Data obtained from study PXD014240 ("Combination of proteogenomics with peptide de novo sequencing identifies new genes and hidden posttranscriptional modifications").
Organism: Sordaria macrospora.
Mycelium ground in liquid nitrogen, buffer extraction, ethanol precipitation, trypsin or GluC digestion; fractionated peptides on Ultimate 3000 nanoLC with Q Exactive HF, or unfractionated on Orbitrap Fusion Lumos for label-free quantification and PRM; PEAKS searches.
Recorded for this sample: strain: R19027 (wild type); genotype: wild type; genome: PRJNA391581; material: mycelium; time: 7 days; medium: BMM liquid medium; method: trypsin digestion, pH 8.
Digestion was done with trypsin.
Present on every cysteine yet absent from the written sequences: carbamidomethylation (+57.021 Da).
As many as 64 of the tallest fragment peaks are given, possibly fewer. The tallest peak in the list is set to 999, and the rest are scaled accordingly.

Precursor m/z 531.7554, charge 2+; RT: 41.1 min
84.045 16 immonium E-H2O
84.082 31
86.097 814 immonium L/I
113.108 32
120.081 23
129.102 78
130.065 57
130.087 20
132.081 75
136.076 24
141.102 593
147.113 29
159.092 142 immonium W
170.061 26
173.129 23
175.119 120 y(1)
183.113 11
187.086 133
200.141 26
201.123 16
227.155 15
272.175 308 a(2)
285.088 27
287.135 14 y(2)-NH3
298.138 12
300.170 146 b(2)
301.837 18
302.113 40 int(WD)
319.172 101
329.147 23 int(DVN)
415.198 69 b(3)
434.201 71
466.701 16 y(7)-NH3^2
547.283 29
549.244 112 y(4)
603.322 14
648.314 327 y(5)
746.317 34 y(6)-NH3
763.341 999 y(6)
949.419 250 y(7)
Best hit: IWDVNMER, almost certain
Formula: C46H71N13O14S
Mass error: -0.2 ppm
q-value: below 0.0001
Source protein: Protein phosphatase PP2A regulatory subunit B (SMACR_04241, A0A8S8ZUE0)
Location: 321-328
Observed mass: 1061.496 Da